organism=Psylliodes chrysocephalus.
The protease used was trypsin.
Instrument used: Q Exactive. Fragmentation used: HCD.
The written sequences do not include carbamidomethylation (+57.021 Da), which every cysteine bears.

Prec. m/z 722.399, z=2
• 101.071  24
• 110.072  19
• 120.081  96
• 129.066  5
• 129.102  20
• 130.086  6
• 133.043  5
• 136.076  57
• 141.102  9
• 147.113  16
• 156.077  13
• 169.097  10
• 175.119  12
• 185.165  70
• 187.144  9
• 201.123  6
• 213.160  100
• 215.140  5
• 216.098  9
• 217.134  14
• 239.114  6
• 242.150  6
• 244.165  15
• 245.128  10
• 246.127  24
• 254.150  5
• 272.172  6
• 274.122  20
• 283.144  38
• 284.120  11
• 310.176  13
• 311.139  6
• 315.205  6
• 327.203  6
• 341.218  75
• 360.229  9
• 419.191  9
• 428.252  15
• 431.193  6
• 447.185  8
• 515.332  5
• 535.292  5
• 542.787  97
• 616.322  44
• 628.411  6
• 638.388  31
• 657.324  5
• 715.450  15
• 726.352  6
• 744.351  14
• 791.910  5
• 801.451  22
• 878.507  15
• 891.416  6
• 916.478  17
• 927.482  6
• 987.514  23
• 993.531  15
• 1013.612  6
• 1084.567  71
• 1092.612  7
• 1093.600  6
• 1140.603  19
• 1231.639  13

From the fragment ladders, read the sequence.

Neutral precursor mass: 1442.783 Da, from m/z 722.399 at charge 2+.

Stepping through the y ions from the C-terminus, beginning from water plus a proton (19.018):
y1 147.113: +128.095 = K
y2 244.165: +97.052 = P
y3 341.218: +97.053 = P
y4 428.252: +87.034 = S
y6 638.388: +210.136 = a gap consistent with L/I + P
y7 801.451: +163.063 = Y
y8 916.478: +115.027 = D
y9 987.514: +71.036 = A
y10 1084.567: +97.053 = P
y11 1231.639: +147.072 = F
What is left from the last y ion to MH+: 212.15 = a gap consistent with L/I + V

The b series is read from the N-terminus and starts from a proton (1.007):
b2 213.160: +212.153 = a gap consistent with L/I + V
b3 360.229: +147.069 = F

What the steps support is [212.153]FPADY[210.136]SPPK; they leave the rest open.

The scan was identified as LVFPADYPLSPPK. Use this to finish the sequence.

LV accounts for the 212.153 gap (calc. 212.152).
PL accounts for the 210.136 gap (calc. 210.137).
Calculated mass 1442.781 Da; observed 1442.783 Da.

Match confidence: very high
Ion assignments: y1 = 147.113 | y2 = 244.165 | y3 = 341.218 | y4 = 428.252 | y6 = 638.388 | y7 = 801.451 | y8 = 916.478 | y9 = 987.514 | y10 = 1084.567 | y10++ = 542.787 | y11 = 1231.639 | y11++ = 616.322 | b2 = 213.160 | b3 = 360.229 | y1-H2O = 129.102 | y1-NH3 = 130.086 | a2 = 185.165 | int(PA-CO) = 141.102 | int(PA) = 169.097 | int(LS) = 201.123 | int(FP-CO) = 217.134 | int(FP) = 245.128 | int(FPAD) = 431.193 | int(PADY) = 447.185 | int(PADYPL) = 657.324 | immonium F = 120.081 | immonium Y = 136.076